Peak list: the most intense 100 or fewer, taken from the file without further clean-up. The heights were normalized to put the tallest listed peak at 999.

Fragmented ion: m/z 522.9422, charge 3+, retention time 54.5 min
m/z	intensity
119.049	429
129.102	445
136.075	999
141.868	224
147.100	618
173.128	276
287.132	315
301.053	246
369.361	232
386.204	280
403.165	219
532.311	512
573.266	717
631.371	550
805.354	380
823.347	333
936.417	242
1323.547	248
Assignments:
m/z 129.10: y1-H2O+
m/z 136.08: immonium Y
m/z 287.13: b5++
m/z 532.31: y6+
m/z 573.27: b5+
m/z 631.37: y7+
m/z 805.35: b7-H2O+
m/z 823.35: b7+
m/z 936.42: b8+
Likeliest peptide: REESAYSIVSGAAVK
Probability: 0.90
Lower-ranked matches: none in contention
PTMs: none; Monoisotopic mass: 1565.8049 Da; Mass error: -0.1 ppm; Explained intensity: 62%; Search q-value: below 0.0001; From protein: Cd(2+)-exporting ATPase (SP_2101, A0A0H2US09); Position in protein: 87-101; Species: Streptococcus pneumoniae; Residues whose order the peaks leave open: R1-A5, Y6-S7, S10-K15

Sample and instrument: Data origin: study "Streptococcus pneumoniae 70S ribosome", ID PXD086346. Sample origin: Streptococcus pneumoniae TIGR4. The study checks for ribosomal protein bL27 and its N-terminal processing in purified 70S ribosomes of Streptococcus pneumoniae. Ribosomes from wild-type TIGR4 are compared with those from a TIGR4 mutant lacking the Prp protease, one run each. Sample details: strain: TIGR4; material: purified 70S ribosome; genotype: wild type; extract: in-gel trypsin digest, three gel slices. Digestion enzyme: trypsin. MS used: Q Exactive HF.